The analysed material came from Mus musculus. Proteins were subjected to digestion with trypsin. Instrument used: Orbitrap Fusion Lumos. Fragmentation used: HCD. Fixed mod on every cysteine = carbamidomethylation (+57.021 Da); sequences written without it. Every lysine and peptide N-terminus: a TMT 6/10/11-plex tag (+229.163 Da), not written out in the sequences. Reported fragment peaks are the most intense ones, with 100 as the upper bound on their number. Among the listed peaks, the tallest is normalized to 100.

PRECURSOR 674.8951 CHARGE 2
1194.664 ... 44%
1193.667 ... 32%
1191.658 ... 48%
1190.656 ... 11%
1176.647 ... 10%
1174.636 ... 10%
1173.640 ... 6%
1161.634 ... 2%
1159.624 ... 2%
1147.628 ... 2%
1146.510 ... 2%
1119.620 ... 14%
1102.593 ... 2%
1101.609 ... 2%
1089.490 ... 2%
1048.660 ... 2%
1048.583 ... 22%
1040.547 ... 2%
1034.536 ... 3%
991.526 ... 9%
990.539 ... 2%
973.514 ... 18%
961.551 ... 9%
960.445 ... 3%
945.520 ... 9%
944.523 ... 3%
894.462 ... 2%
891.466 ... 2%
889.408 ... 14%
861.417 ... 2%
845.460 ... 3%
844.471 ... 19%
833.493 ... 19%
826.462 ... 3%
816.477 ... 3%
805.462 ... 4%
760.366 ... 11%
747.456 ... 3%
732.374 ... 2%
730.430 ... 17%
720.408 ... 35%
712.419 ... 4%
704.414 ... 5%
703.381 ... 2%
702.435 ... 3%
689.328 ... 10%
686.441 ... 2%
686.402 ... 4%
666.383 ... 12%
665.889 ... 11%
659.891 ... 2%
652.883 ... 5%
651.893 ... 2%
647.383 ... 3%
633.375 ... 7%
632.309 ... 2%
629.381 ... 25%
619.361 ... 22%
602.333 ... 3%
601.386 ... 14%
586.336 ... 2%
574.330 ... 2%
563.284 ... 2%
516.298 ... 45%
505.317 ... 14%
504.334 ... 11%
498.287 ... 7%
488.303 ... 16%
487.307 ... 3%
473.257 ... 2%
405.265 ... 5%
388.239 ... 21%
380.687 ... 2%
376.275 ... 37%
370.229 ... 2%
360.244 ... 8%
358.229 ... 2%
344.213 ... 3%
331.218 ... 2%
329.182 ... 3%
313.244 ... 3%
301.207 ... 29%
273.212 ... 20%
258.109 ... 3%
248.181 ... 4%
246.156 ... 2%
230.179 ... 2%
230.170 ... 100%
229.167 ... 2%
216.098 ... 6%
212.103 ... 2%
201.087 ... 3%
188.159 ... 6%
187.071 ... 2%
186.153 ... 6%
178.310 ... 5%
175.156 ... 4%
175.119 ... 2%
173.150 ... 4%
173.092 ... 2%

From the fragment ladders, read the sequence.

Precursor at m/z 674.8951 and 2+, hence neutral mass 1347.776 Da.

y series, reading in from the C-terminus, initial value water plus a proton (19.018):
y1 376.275: +357.257 = K(+229.16)
y2 505.317: +129.042 = E
y3 619.361: +114.044 = N
y4 720.408: +101.047 = T
y5 833.493: +113.085 = L/I
y6 961.551: +128.058 = Q
y7 1048.583: +87.032 = S
Step from the last y ion to MH+: 300.20 = A with the terminal +229.16

Start at 1.007 (a proton) and follow the b series from the N-terminus:
b1 301.207: +300.200 = A with the terminal +229.16
b2 388.239: +87.032 = S
b3 516.298: +128.059 = Q
b4 629.381: +113.083 = L/I
b5 730.430: +101.049 = T
b6 844.471: +114.041 = N
b7 973.514: +129.043 = E
Beyond the last b ion, up to the whole peptide (MH+, less water): 357.26 = K(+229.16)

The matching peptide is ASQLTNEK; 1347.776 Da is its calculated mass. Telling L from I takes more than these masses.

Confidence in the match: confident, 99%
Assigned peaks: 216.10: SQ internal; 230.17: cleaved tag; 273.21: a1; 301.21: b1; 329.18: SQL internal; 360.24: a2; 370.23: b2-H2O; 376.28: y1; 388.24: b2; 487.31: y2-H2O; 488.30: a3; 498.29: b3-H2O; 505.32: y2; 516.30: b3; 601.39: a4; 602.33: y3-NH3; 619.36: y3; 629.38: b4; 665.89: prec-H2O²⁺; 666.38: prec-NH3²⁺; 702.44: a5; 703.38: y4-NH3; 712.42: b5-H2O; 720.41: y4; 730.43: b5; 816.48: a6; 826.46: b6-H2O; 833.49: y5; 844.47: b6; 944.52: y6-NH3; 945.52: a7; 961.55: y6; 973.51: b7; 1048.58: y7
Probable co-eluting peptide: ESGEGAEAEGATAEGAK, charge 3, m/z 674.67; its peaks: 504.33: y3; 632.31: b4; 633.38: y4; 689.33: b5; 704.41: y5; 760.37: b6; 805.46: y6; 889.41: b7; 960.45: b8; 1089.49: b9; 1146.51: b10